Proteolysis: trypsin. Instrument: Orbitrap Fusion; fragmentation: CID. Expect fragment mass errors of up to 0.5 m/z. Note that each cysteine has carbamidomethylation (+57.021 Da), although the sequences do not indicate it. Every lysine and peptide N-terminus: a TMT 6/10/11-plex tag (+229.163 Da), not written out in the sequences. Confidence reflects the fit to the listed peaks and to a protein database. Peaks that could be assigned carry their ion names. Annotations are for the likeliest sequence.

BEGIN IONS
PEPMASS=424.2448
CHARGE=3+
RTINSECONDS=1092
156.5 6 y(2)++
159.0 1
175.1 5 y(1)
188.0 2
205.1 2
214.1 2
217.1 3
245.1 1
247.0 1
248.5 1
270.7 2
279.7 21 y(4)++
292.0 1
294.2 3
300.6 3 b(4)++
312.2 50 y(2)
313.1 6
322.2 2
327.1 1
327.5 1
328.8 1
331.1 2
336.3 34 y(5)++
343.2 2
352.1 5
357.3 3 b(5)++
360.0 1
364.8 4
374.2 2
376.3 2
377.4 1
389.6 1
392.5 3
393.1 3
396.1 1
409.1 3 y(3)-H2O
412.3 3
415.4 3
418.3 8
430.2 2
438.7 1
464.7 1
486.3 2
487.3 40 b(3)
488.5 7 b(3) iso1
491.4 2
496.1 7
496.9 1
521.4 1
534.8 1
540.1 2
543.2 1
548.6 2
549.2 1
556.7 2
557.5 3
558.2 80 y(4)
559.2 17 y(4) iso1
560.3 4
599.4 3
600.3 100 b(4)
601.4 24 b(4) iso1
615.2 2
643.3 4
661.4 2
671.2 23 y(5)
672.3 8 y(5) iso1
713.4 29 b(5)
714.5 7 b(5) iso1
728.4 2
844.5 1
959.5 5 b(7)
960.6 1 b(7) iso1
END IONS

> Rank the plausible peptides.
GSLLIMDHR
Est. probability: 99%